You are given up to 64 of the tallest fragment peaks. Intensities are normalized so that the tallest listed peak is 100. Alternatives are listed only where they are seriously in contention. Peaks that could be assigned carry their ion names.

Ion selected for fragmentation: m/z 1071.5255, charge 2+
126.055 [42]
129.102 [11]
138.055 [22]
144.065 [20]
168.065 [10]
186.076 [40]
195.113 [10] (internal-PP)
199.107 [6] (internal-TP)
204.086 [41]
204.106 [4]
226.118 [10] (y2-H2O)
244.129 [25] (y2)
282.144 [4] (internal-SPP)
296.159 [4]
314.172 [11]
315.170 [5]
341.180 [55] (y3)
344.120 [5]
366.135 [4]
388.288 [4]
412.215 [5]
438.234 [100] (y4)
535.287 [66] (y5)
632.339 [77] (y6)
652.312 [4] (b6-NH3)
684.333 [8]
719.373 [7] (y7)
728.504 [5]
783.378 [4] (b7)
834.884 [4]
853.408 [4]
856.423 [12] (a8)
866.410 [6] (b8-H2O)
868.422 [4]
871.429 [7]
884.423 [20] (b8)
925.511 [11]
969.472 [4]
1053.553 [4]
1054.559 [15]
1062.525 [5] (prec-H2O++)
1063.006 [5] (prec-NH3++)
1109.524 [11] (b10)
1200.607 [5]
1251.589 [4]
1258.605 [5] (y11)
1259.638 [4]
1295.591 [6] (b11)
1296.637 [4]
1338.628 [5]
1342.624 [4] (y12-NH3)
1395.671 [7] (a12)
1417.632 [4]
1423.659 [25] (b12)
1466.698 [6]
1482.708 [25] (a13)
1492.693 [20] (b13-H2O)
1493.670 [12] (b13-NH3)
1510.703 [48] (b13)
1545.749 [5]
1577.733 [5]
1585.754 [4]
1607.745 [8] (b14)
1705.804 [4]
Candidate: TAPQRDNTPQWQSPPPPPQ 99%
Mass error: +3.5 ppm
Bonds covered: 10 of 18
Source protein: Activating signal cointegrator 1 complex subunit 2 homolog (LOC103508170, A0A1S3CZB2)
Protein's organism: Diaphorina citri

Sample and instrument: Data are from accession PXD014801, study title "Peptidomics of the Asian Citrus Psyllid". Sample species: Diaphorina citri. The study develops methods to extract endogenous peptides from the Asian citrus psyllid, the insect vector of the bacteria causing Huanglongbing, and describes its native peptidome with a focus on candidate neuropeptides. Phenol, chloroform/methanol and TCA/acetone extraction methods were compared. Digestion: none; peptides measured without protease treatment. MS/MS acquired on Orbitrap Fusion Lumos.